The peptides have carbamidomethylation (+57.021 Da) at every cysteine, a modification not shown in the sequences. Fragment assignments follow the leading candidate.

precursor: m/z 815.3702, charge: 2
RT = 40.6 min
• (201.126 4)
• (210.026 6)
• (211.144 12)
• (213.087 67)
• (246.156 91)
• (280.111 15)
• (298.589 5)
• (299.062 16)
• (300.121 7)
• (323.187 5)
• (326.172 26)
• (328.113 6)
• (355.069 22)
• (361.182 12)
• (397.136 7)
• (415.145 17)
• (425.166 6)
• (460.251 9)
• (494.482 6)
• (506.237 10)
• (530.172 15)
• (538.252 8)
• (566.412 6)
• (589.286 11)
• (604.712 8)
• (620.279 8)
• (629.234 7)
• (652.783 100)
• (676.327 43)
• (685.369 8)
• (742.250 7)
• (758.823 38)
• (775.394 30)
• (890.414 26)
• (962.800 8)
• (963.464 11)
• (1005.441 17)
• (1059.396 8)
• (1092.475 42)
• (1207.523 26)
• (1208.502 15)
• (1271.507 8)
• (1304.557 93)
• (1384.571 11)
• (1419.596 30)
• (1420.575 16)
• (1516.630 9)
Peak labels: 246.156 [y2+ +AR], 361.182 [y3+ +D], 460.251 [y4+ +V], 589.286 [y5+ +E], 676.327 [y6+ +S], 775.394 [y7+ +V], 890.414 [y8+ +D], 1005.441 [y9+ +D], 1092.475 [y10+ +S], 1207.523 [y11+ +D], 1304.557 [y12+ +P], 652.783 [y12++], 1419.596 [y13+ +D], 1516.630 [y14+ +P], 758.823 [y14++], 211.144 [b2+ +IP], 326.172 [b3+ +D], 538.252 [b5+ +PD], 1384.571 [b13+], 213.087 [internal-PD], 300.121 [internal-PDS], 328.113 [internal-DPD], 415.145 [internal-DPDS], 425.166 [internal-PDPD], 530.172 [internal-PDSDD]
Rank 1: IPDPDSDDVSEVDAR (99%)
Mods: none; Error: +5.7 ppm; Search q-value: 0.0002; Protein's organism: Homo sapiens; Residues the ladder does not order: A14-R15

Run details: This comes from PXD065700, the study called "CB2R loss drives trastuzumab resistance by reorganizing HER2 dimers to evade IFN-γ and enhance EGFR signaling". This one is from Homo sapiens. Experimental condition: strain: HEK293T; material: cells; genotype: wild type. Protease for the digest: trypsin. The fragmentation method was HCD, and the measurements were made on Q Exactive.